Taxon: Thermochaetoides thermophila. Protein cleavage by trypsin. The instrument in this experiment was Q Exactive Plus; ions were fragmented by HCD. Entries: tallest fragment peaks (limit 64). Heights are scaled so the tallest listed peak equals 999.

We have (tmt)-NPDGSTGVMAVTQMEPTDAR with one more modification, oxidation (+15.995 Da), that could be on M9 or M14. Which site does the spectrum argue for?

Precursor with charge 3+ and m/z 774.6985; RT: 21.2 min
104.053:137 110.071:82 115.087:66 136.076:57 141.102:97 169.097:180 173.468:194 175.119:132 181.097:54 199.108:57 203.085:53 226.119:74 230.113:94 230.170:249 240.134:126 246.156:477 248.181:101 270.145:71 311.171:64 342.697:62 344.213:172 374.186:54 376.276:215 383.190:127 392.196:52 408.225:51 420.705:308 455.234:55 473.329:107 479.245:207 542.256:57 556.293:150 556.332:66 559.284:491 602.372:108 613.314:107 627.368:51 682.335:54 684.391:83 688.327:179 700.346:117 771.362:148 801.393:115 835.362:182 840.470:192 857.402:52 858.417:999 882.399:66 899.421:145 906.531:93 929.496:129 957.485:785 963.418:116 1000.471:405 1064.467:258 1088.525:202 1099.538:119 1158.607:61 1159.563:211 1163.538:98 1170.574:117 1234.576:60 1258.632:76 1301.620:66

So it is M14: (tmt)-NPDGSTGVMAVTQM(ox)EPTDAR. M14, not M9, is consistent with y9 at 1064.467, b9 at 1088.525 and b10 at 1159.563.

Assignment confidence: good, 90%
Interpreted peaks: y1 +R at 175.119, y2 +A at 246.156, y3 2+ +D at 181.097, y5 +PT at 559.284, y6 +E at 688.327, y7 +M(ox) at 835.362, y8 +Q at 963.418, y9 +T at 1064.467, y10 +V at 1163.538, y11 +A at 1234.576, b1 +(tmt)-N at 344.213, b3 +PD at 556.293, b4 +G at 613.314, b5 +S at 700.346, b6 +T at 801.393, b7 +G at 858.417, b8 +V at 957.485, b9 +M at 1088.525, b10 +A at 1159.563, b11 +V at 1258.632, y5-NH3 at 542.256, y7-CH4SO at 771.362, y8-CH4SO at 899.421, y9-CH4SO at 1000.471, y10-CH4SO at 1099.538, y11-CH4SO at 1170.574, y12-CH4SO at 1301.620, b5-H2O at 682.335, PT internal at 199.108, MA internal at 203.085, TQ internal at 230.113, imm M at 104.053, cleaved tag at 230.170